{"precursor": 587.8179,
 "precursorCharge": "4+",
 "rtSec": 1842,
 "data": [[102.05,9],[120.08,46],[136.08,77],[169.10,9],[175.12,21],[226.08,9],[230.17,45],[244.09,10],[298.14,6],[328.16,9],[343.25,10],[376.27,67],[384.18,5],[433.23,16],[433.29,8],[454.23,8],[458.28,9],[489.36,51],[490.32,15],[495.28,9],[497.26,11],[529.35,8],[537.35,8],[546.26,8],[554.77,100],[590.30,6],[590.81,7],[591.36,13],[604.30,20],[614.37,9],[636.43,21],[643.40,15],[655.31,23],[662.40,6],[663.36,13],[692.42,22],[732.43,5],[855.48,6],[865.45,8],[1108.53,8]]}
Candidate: [TMT6plex]-HQC[Carbamidomethyl]PLQDVVENYFLK[TMT6plex] [0.99]
Modifications: a TMT 6/10/11-plex tag on the N-terminus, carbamidomethylation on C3 and a TMT 6/10/11-plex tag on K15 | Mass error: +1.0 ppm | Explained intensity: 72% | Cleavages seen: 9 of 14 | Order not shown by the fragments: H1-Q2, P4-L5, V9-Y12
Matched peaks: immonium E = 102.05 | immonium F = 120.08 | immonium Y = 136.08 | tag ion = 230.17 | int QD = 244.09 | b3++ = 328.16 | y1 = 376.27 | b5++ = 433.23 | int PLQD = 454.23 | y2 = 489.36 | b2 = 495.28 | b6++ = 497.26 | b7-NH3++ = 546.26 | b7++ = 554.77 | b8++ = 604.30 | y3 = 636.43 | b3 = 655.31 | b5 = 865.45 | b7 = 1108.53

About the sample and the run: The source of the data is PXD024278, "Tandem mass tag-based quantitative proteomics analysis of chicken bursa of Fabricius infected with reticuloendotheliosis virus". The sample under study is from Gallus gallus. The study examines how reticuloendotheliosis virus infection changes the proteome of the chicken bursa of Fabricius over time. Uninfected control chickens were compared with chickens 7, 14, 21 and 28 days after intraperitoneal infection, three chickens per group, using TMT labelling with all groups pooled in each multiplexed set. Bursa ground in liquid nitrogen, TCA/acetone precipitation, SDS lysis, trypsin digestion, TMT labelling and pooling, high-pH reversed-phase fractionation into 6 fractions; nanoLC (EASY-nLC 1000) Q Exactive Plus DDA. Proteolysis: trypsin. MS instrument: Q Exactive Plus | fragmentation: HCD.